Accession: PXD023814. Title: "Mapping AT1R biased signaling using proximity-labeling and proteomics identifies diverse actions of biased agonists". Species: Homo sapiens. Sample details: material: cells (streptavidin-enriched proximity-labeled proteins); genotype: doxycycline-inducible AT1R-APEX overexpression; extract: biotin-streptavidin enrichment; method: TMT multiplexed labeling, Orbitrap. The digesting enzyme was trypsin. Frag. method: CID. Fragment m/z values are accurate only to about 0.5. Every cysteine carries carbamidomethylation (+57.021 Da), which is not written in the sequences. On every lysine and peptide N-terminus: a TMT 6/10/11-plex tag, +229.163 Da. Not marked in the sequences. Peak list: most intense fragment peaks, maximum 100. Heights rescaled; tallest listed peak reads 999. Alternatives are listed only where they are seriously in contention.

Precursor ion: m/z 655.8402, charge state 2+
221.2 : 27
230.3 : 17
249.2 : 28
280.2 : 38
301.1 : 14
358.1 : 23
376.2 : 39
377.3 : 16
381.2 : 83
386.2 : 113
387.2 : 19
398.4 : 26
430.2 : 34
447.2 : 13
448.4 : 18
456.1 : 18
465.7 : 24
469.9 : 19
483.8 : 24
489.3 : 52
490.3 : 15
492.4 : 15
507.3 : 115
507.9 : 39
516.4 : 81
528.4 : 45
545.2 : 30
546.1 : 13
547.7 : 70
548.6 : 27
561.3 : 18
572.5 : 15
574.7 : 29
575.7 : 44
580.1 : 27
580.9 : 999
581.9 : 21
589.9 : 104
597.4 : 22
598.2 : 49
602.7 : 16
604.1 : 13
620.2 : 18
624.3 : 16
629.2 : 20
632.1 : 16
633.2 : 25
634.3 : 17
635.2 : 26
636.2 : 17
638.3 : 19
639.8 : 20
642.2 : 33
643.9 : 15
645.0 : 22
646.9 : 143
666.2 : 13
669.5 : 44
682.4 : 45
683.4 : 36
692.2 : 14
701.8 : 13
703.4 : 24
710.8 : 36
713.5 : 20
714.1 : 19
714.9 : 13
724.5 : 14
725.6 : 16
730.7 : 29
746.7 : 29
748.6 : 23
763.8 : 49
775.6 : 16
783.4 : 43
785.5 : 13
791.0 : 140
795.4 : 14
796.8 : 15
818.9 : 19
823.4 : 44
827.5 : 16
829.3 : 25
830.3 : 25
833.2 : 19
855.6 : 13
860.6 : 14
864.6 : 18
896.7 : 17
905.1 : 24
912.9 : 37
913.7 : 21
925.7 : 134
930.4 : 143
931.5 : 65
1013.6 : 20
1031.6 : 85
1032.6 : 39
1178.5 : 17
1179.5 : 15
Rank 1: GVPWNFTFN
P(correct): 99%
Elemental formula: C61[13C]4H88N13[15N]O15 | Calculated monoisotopic mass: 1309.6658 Da | Precursor error: +0.0 ppm | Explained intensity: 23% | Cleavages seen: 5 of 8 | Protein: Protein 4.1 (EPB41, P11171) | Protein positions: 277-285 | Taxon: Homo sapiens
Peak labels:
- 280.2: y2
- 381.2: y3
- 642.2: y5
- 925.7: y7
- 386.2: b2
- 669.5: b4
- 783.4: b5
- 930.4: b6
- 1031.6: b7
- 1013.6: b7-18
- 646.9: parent-18^2+
- 387.2: b2 isotope
- 931.5: b6 isotope
- 1032.6: b7 isotope